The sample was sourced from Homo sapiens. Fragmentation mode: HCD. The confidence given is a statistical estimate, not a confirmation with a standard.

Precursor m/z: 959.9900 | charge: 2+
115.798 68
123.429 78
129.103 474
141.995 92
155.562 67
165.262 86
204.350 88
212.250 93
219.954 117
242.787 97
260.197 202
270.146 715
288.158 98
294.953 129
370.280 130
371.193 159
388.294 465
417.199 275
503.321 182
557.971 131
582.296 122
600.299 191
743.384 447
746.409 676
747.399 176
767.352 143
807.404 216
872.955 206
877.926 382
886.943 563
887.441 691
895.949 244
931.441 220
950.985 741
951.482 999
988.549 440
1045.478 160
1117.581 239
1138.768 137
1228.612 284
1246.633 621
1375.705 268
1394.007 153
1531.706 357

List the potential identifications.
SSIEQKEENKGGEDKLK
Match confidence: 0.99
Close rivals: none

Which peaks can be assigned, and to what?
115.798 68 ?
123.429 78 ?
129.103 474 y(1)-H2O
141.995 92 ?
155.562 67 ?
165.262 86 ?
204.350 88 ?
212.250 93 ?
219.954 117 ?
242.787 97 ?
260.197 202 y(2)
270.146 715 b(3)-H2O
288.158 98 b(3)
294.953 129 ?
370.280 130 ?
371.193 159 internal IEQ
388.294 465 y(3)
417.199 275 b(4)
503.321 182 y(4)
557.971 131 ?
582.296 122 ?
600.299 191 ?
743.384 447 y(13)-NH3(2+)
746.409 676 y(7)
747.399 176 ?
767.352 143 ?
807.404 216 y(14)-H2O(2+)
872.955 206 y(15)(2+)
877.926 382 b(16)-H2O(2+)
886.943 563 b(16)(2+)
887.441 691 b(16)(2+) 13C
895.949 244 ?
931.441 220 b(8)
950.985 741 p-H2O(2+)
951.482 999 p-NH3(2+)
988.549 440 y(9)
1045.478 160 b(9)
1117.581 239 y(10)
1138.768 137 ?
1228.612 284 y(11)-H2O
1246.633 621 y(11)
1375.705 268 ?
1394.007 153 ?
1531.706 357 b(14)

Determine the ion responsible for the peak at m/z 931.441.
m/z 931.441: b(8), the first 8 residues (SSIEQKEE), charge 1+.

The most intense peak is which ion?
The peak at m/z 951.482 comes from p-NH3(2+), that is, the whole peptide after loss of ammonia.